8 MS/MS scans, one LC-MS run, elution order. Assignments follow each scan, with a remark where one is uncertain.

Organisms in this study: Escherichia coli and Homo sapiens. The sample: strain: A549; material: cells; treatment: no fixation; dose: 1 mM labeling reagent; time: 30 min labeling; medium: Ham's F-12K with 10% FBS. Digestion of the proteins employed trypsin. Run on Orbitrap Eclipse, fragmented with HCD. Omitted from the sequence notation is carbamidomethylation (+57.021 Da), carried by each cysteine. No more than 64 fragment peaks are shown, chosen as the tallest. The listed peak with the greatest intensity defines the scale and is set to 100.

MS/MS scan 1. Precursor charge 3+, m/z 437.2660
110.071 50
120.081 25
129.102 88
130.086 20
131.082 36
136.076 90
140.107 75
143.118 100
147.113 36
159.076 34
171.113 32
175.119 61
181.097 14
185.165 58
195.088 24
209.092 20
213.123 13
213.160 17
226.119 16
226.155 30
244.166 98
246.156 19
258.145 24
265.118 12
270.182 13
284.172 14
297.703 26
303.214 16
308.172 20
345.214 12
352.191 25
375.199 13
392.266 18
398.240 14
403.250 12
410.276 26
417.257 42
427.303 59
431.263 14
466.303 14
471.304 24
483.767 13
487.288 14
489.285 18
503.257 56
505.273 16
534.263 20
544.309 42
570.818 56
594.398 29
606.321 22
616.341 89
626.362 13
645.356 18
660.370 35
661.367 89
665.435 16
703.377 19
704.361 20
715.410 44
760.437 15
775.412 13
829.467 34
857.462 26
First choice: K(prop)PKK(prop)ATGAATPK [moderate, 65%]; KPK(prop)K(prop)ATGAATPK [very weak, 15%]; K(prop)PK(prop)KATGAATPK [very weak, 10%]
Neutral mass: 1308.776 Da
Marked peaks (top candidate): {"y2": 244.166, "y1-H2O": 129.102, "y6": 544.309, "y1": 147.113, "y2-H2O": 226.155, "b4": 594.398, "b4 2+": 297.703, "b3": 410.276, "y1-NH3": 130.086, "y7": 645.356, "b3-H2O": 392.266, "b5": 665.435, "prec-H2O 3+": 431.263, "y4-H2O": 398.240, "y5": 487.288, "y3": 345.214, "b7-H2O 2+": 403.250}

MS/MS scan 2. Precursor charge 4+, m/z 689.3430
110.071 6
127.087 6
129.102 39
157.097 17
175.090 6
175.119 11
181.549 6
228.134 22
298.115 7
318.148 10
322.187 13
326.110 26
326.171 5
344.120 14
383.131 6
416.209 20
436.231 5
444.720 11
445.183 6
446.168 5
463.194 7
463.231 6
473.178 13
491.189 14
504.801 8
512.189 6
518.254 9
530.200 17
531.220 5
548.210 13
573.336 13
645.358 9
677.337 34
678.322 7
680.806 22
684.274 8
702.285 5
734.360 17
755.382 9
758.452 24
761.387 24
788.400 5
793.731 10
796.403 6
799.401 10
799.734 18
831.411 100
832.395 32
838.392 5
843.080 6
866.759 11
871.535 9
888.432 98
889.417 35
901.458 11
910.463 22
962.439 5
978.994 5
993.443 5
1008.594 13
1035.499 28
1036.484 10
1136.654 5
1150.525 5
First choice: GVAMNPVEHPFGGGN(deam)H(ox)QHIGKPSTIR [strong, 95%]
Error: -1.0 ppm; Share of listed intensity explained: 35%; Neutral mass: 2753.343 Da; Order not fixed by the main ion series: G1-V2, P6-E8, P10-F11, G12-N15, G20-K21, P22-I25
Marked peaks: {"a2": 129.102, "GN(deam)H(ox) internal": 326.110, "y7": 758.452, "y21 3+": 761.387, "b3": 228.134, "y17 2+": 910.463, "y22 3+ iso1": 799.734, "b2": 157.097, "y9": 1008.594, "y5": 573.336, "y24 3+": 866.759, "y1": 175.119, "y17-H2O 2+": 901.458, "y22 3+": 799.401, "y8": 871.535, "y11 2+": 645.358, "y9 2+": 504.801, "y23 3+": 843.080, "PVEH internal": 463.231, "H immonium": 110.071, "GGN(deam)H(ox) internal": 383.131, "y10": 1136.654, "PFGGGN(deam) internal": 531.220, "y15 2+": 788.400, "QHIG internal": 436.231, "y18 2+": 978.994, "PVE internal": 326.171}

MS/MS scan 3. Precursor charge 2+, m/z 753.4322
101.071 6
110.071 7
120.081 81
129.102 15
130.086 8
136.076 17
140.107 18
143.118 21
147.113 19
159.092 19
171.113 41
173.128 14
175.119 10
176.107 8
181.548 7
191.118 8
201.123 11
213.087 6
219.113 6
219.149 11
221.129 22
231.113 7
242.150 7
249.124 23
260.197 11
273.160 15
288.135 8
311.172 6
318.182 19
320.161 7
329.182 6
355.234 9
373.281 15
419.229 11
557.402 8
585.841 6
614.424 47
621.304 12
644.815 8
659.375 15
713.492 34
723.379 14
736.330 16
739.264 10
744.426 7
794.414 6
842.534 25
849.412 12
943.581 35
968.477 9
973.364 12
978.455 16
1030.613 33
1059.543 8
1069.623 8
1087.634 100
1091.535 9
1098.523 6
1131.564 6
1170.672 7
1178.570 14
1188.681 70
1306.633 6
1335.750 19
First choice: VAFTGSTEVGK(prop)LIK [strong, 90%]
Error: -0.2 ppm; Share of listed intensity explained: 69%; Neutral mass: 1504.850 Da; Order not fixed by the main ion series: V1-A2
Marked peaks: {"y10": 1087.634, "F immonium": 120.081, "y11": 1188.681, "y5": 614.424, "b2": 171.113, "y8": 943.581, "y6": 713.492, "y9": 1030.613, "y7": 842.534, "FT internal": 249.124, "FT-CO internal": 221.129, "a2": 143.118, "y12": 1335.750, "b3": 318.182, "y1": 147.113, "y1-H2O": 129.102, "y3": 373.281, "y12-H2O 2+": 659.375, "y2": 260.197, "b4": 419.229, "GK(prop)L internal": 355.234, "y10-H2O": 1069.623, "y4": 557.402, "AF-CO internal": 191.118, "y1-NH3": 130.086, "GK(prop) internal": 242.150, "FT-H2O internal": 231.113, "y11-H2O": 1170.672, "AFT internal": 320.161, "prec-H2O 2+": 744.426, "y11-H2O 2+": 585.841, "AF internal": 219.113}

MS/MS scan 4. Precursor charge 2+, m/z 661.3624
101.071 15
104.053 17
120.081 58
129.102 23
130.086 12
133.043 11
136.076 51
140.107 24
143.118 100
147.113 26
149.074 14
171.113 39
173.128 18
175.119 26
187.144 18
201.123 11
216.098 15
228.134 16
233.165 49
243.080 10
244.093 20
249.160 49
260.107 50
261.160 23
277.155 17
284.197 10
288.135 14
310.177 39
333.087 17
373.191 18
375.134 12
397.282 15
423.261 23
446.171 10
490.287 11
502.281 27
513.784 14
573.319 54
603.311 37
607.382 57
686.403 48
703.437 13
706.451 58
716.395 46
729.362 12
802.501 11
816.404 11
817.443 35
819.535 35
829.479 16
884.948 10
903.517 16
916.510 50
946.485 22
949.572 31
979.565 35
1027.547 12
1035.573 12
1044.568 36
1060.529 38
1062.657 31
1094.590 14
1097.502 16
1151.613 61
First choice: GLGDCLVK(prop)IYK [strong, 90%]
Error: -0.7 ppm; Share of listed intensity explained: 39%; Neutral mass: 1320.710 Da; Order not fixed by the main ion series: G1-L2
Marked peaks: {"a2": 143.118, "y9": 1151.613, "y5": 706.451, "y4": 607.382, "Y immonium": 136.076, "b2": 171.113, "y2": 310.177, "y7": 979.565, "y6": 819.535, "y1": 147.113, "y3": 423.261, "y1-H2O": 129.102, "CLV internal": 373.191, "GDC internal": 333.087, "b3": 228.134, "LVK(prop) internal": 397.282, "y8": 1094.590, "y1-NH3": 130.086, "y6-NH3": 802.501, "y7 2+": 490.287, "C(cam) immonium": 133.043, "LGDC internal": 446.171}

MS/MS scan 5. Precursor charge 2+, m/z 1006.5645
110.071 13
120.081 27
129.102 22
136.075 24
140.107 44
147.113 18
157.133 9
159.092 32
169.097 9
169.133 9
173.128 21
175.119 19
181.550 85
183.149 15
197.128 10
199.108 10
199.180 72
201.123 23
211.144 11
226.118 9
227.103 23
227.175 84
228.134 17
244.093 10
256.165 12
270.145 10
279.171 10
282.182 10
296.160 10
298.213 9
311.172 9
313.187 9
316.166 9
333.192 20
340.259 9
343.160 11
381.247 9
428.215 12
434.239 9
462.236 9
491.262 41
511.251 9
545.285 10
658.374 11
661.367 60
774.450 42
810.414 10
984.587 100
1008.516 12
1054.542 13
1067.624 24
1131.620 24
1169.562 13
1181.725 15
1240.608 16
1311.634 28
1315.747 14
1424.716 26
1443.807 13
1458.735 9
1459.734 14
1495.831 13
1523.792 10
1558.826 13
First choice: LLLNN(deam)GAK(prop)M(ox)PILGLGTWK [strong, 90%]
Error: -1.6 ppm; Share of listed intensity explained: 55%; Neutral mass: 2011.114 Da; Order not fixed by the main ion series: G6-A7, P10-I11, G13-L14
Marked peaks: {"y9": 984.587, "b2": 227.175, "a2": 199.180, "y6": 661.367, "y7": 774.450, "y4": 491.262, "W immonium": 159.092, "y10-CH4SO": 1067.624, "y10": 1131.620, "y1-H2O": 129.102, "y2": 333.192, "y1": 147.113, "LN internal": 228.134, "PI-CO internal": 183.149, "y11": 1315.747, "y13": 1443.807, "y14": 1558.826, "N(deam)GAK(prop) internal": 428.215, "AK(prop) internal": 256.165, "PI internal": 211.144, "y11 2+": 658.374, "LNN(deam) internal": 343.160, "N(deam)GA internal": 244.093, "y3": 434.239, "GAK(prop) internal": 313.187, "b3": 340.259, "y2-NH3": 316.166, "PILG internal": 381.247}

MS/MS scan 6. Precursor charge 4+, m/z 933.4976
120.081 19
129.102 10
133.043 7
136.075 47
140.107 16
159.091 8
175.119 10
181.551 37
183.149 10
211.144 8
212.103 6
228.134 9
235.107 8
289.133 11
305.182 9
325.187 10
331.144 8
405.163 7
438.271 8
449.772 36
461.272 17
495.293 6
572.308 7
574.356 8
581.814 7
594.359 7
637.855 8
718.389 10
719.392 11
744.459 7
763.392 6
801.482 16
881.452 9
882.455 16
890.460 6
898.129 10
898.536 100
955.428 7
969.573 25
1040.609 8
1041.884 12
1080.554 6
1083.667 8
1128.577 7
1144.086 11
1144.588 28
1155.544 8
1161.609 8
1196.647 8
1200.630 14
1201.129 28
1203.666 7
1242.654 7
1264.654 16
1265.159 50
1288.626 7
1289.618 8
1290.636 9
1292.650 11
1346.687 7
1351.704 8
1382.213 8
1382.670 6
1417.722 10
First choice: LMCKPIFSK(prop)IVSLFAEHNDLQYAAPGGLIGVGTK [very weak, 35%]; something unlisted [moderate, 65%]
Neutral mass: 3729.961 Da
Marked peaks: {"y10": 898.536, "Y immonium": 136.075, "y10 2+": 449.772, "b9-NH3": 1144.588, "b20 2+ iso1": 1201.129, "y11": 969.573, "F immonium": 120.081, "y5": 461.272, "b21 2+": 1264.654, "y9": 801.482, "b20 2+": 1200.630, "b19 2+": 1144.086, "CK internal": 289.133, "PGGL internal": 325.187, "PI-CO internal": 183.149, "y1-H2O": 129.102, "y3": 305.182, "GGL internal": 228.134, "FS internal": 235.107, "PI internal": 211.144, "y12": 1040.609, "y6": 574.356, "b10 2+": 637.855, "PGGLI internal": 438.271, "b9": 1161.609, "b9-H2O 2+": 572.308, "y8": 744.459, "b3": 405.163, "y13": 1203.666, "C(cam) immonium": 133.043, "PGG internal": 212.103, "b7": 890.460, "PGGLIG internal": 495.293}

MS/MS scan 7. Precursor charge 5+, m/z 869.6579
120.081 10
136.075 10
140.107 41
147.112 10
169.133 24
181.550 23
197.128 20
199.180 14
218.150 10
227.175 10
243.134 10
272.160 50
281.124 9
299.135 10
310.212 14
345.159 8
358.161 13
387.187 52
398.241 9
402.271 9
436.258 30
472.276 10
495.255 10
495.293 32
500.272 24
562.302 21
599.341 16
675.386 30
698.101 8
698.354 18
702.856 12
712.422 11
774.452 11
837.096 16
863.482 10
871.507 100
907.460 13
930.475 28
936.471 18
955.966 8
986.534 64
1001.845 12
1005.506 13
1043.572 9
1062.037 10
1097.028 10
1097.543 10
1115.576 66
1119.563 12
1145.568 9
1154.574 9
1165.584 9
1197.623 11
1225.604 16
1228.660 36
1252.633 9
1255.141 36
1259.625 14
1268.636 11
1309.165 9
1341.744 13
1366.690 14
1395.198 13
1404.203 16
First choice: SK(prop)DIVLVAYSALGSHREEPWVDPNSPVLLEDPVLCALAK [strong, 90%]
Error: +0.5 ppm; Share of listed intensity explained: 70%; Neutral mass: 4343.253 Da; Order not fixed by the main ion series: S1-K2, V7-V21, P23-N24, P26-V27, A36-L37
Marked peaks: {"y8": 871.507, "y10": 1115.576, "y9": 986.534, "b3": 387.187, "b2": 272.160, "y11": 1228.660, "b22 2+": 1255.141, "y8 2+": 436.258, "y6": 675.386, "PV-CO internal": 169.133, "b4": 500.272, "y5": 562.302, "PV internal": 197.128, "b25 3+": 936.471, "b22 3+": 837.096, "b25 2+": 1404.203, "b5": 599.341, "PVL internal": 310.212, "LL-CO internal": 199.180, "y12": 1341.744, "LED internal": 358.161, "b24 3+": 907.460, "b25-H2O 2+": 1395.198, "b27 3+": 1001.845, "b6": 712.422, "y7": 774.452, "b21 2+": 1197.623, "y1": 147.112, "LL internal": 227.175, "PNS internal": 299.135, "Y immonium": 136.075, "PNSPV internal": 495.255, "y2": 218.150, "LE internal": 243.134, "a4": 472.276, "y4": 402.271, "PNS-H2O internal": 281.124, "LCA internal": 345.159}

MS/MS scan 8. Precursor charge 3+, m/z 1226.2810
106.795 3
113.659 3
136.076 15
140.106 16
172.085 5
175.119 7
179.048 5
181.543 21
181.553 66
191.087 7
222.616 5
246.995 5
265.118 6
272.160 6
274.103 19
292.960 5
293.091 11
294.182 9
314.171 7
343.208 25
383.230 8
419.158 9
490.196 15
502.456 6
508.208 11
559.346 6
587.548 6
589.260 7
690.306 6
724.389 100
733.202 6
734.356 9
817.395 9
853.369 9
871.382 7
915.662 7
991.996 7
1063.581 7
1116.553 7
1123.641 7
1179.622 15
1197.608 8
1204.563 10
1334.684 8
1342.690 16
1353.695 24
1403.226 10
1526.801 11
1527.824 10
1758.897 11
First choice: DGTYAVTYVPLTAGMYTLTMK(prop)YGGELVPHFPAR picked at isotope +1 [weak, 40%]; something unlisted [weak, 60%]
Neutral mass: 3675.821 Da (M+1 peak)
Marked peaks: {"y6": 724.389, "y3": 343.208, "y24 2+": 1353.695, "b3": 274.103, "y12": 1342.690, "b5-H2O": 490.196, "y11": 1179.622, "Y immonium": 136.076, "b5": 508.208, "y13": 1526.801, "y15": 1758.897, "y25 2+": 1403.226, "b8-H2O": 853.369, "b4-H2O": 419.158, "PLTA internal": 383.230, "y5 2+": 314.171, "b6-H2O": 589.260, "b8": 871.382, "y1": 175.119, "TY internal": 265.118, "b7-H2O": 690.306, "AVT internal": 272.160}